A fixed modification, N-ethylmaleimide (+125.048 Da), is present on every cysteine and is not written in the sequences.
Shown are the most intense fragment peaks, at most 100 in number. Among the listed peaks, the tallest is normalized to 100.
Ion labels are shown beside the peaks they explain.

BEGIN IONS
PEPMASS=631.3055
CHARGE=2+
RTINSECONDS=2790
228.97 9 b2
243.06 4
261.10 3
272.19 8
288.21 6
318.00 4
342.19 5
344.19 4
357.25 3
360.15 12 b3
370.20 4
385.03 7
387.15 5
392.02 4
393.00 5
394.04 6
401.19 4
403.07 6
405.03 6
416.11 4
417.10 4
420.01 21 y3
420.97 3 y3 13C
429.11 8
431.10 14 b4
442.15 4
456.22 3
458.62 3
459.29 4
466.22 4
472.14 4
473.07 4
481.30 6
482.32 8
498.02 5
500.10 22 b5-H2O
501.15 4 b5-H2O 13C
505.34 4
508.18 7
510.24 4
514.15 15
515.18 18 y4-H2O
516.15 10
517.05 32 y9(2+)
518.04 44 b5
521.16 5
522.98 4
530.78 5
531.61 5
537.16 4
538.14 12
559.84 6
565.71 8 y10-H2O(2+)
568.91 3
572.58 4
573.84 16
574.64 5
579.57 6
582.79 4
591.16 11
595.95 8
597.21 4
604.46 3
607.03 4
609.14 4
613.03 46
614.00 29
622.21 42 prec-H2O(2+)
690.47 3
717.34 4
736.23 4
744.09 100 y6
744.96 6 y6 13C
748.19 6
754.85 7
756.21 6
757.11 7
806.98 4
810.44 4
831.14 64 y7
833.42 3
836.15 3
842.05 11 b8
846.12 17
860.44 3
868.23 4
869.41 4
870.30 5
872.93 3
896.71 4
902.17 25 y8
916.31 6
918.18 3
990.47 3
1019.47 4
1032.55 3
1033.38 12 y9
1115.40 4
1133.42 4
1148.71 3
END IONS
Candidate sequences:
  IDMASPNINMR [98%]
Mods: none
Intensity explained: 47%
Precursor neutral mass: 1260.596 Da

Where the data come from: Cleavage enzyme: trypsin. Spectra were acquired by CID fragmentation; the instrument was Orbitrap Fusion Lumos. Fragments were measured at unit resolution, so match them within 0.5 m/z.